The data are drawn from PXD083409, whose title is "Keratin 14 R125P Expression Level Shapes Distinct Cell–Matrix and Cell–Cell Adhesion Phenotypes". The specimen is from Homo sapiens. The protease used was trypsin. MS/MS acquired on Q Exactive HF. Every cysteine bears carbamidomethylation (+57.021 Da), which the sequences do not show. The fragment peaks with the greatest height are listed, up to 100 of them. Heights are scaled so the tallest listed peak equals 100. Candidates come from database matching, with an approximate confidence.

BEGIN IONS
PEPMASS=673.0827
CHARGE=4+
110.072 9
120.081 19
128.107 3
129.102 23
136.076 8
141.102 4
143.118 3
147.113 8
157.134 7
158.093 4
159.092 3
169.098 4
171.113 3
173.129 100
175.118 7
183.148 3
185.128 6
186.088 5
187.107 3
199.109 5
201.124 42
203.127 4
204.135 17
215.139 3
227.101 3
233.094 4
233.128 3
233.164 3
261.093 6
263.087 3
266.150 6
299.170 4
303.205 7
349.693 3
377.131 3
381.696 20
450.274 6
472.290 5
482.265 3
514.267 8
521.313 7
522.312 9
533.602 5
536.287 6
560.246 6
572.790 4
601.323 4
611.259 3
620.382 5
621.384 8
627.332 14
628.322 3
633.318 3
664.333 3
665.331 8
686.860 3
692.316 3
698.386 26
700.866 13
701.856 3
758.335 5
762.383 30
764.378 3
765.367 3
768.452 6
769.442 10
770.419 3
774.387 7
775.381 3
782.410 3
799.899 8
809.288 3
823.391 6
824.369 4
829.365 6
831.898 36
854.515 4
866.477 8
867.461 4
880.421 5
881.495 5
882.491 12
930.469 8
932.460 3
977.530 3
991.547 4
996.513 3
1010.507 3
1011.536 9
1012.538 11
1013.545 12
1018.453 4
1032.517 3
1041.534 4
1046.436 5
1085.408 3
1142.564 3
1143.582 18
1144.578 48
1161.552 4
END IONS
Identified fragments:
175.118: y1
536.287: y4
665.331: y5
762.383: y6
381.696: y6++
930.469: y8
514.267: y9++
1142.564: y10
627.332: b11++
700.866: b12++
774.387: b13++
831.898: b14++
880.421: b15++
158.093: y1-NH3
472.290: y4-CH4SO
698.386: y6-CH4SO
349.693: y6-CH4SO++
866.477: y8-CH4SO
1010.507: y9-NH3
482.265: y9-CH4SO++
141.102: b3-H2O++
823.391: b14-NH3++
266.150: int. PPA
110.072: immonium H
120.081: immonium F
Call: KLGIDDLVHFDFM(+15.99)DPPAPETLM(+15.99)R (very strong)
PTMs: oxidation on M13 and oxidation on M22
Explained intensity: 31%
Bonds covered: 9 of 22
Protein: ATP-dependent RNA helicase DHX15 (DHX15, O43143)
Position in protein: 516-538
Species: Homo sapiens